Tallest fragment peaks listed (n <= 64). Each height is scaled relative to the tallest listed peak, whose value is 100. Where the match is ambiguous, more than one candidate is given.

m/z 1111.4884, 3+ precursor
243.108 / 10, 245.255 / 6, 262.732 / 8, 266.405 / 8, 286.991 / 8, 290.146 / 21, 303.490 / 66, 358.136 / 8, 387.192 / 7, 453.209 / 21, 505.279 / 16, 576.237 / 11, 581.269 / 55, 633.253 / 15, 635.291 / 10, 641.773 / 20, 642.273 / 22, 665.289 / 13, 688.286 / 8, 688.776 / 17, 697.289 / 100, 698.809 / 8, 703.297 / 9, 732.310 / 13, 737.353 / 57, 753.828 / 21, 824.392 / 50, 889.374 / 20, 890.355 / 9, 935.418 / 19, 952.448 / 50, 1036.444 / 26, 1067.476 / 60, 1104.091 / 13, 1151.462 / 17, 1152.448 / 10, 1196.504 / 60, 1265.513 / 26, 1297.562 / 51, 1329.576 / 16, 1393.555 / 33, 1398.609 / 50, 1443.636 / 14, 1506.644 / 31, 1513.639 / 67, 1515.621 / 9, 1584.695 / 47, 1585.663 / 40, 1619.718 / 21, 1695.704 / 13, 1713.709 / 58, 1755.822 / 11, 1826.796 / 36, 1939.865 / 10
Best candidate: M(+15.99)TVAHM(+15.99)WFDNQIIEADTTEDQSGVQYDR
How sure: secure, 99%
PTMs: oxidation on M1 and oxidation on M6 | Molecular formula: C141H210N38O52S2
Peaks accounted for: 243.108 internal-NQ, 290.146 y2, 358.136 internal-DNQ, 453.209 y3, 576.237 b9^2, 581.269 y4, 633.253 b10^2, 688.286 b11-18^2, 688.776 b11-17^2, 697.289 b11^2, 703.297 b6, 737.353 y6, 753.828 b12^2, 824.392 y7, 889.374 b7, 935.418 y8-17, 952.448 y8, 1036.444 b8, 1067.476 y9, 1151.462 b9, 1196.504 y10, 1265.513 b10, 1297.562 y11, 1329.576 b11-64, 1393.555 b11, 1398.609 y12, 1506.644 b12, 1513.639 y13, 1584.695 y14, 1619.718 b13, 1695.704 y15-18, 1713.709 y15, 1755.822 b15-64, 1826.796 y16, 1939.865 y17

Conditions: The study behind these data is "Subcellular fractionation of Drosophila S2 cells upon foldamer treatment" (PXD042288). Sample source (organism): Drosophila melanogaster. The proteins had been digested by trypsin. Fragment spectra were generated by HCD and measured on Q Exactive HF.